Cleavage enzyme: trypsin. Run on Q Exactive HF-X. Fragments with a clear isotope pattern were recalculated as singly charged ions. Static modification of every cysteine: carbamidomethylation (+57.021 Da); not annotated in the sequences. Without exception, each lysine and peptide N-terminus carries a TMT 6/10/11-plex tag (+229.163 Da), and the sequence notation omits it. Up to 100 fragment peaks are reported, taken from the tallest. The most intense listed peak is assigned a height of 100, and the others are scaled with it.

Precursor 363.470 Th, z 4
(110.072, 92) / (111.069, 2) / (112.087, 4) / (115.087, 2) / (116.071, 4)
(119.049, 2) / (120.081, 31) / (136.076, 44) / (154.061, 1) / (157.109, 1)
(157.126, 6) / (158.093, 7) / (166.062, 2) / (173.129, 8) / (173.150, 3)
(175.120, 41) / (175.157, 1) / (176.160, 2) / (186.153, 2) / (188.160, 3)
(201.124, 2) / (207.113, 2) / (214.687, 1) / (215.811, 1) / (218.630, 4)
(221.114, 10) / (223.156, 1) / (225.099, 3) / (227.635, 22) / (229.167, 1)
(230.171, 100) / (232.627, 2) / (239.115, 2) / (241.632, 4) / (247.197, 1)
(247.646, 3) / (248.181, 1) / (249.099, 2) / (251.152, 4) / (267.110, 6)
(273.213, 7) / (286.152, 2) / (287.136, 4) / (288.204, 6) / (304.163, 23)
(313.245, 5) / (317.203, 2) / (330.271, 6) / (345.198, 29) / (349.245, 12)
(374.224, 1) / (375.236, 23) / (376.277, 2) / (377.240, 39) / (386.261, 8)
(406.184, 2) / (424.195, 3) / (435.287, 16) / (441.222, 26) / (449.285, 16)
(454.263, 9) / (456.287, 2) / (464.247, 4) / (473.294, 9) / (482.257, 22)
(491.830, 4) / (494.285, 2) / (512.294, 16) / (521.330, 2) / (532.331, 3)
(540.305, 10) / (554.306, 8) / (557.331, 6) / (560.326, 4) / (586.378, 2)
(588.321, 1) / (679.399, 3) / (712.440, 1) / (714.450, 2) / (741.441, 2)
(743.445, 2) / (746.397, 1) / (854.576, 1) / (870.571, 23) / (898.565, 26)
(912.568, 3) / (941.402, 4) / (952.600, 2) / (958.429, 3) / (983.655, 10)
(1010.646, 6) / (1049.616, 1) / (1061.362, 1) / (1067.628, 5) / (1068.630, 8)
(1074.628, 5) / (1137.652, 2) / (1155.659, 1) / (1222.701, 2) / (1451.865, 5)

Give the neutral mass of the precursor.
1449.851 Da, obtained as 4 × (m/z − 1.00728).

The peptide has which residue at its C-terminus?
Arginine, symbol R.

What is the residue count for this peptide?
Residue count: 7.

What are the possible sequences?
FYKLHER
Match confidence: 99%
Lower-ranked matches: n/a

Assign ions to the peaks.
110.072 H immonium, 112.087 R-NH3 immonium, 120.081 F immonium, 136.076 Y immonium, 157.109 y(1)-H2O, 158.093 y(1)-NH3, 175.120 y(1), 221.114 y(3)++, 223.156 int. LH-CO, 230.171 cleaved tag, 239.115 int. HE-CO, 249.099 int. HE-H2O, 251.152 int. LH, 267.110 int. HE, 286.152 y(2)-H2O, 287.136 y(2)-NH3, 304.163 y(2), 349.245 a(1), 377.240 b(1), 424.195 y(3)-NH3, 441.222 y(3), 449.285 b(3)++, 456.287 y(5)++, 521.330 int. YK, 540.305 b(2), 554.306 y(4), 1010.646 b(4), 1074.628 y(6)

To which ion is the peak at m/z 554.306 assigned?
For m/z 554.306, the assignment is y(4): the last 4 residues (LHER), charge 1+.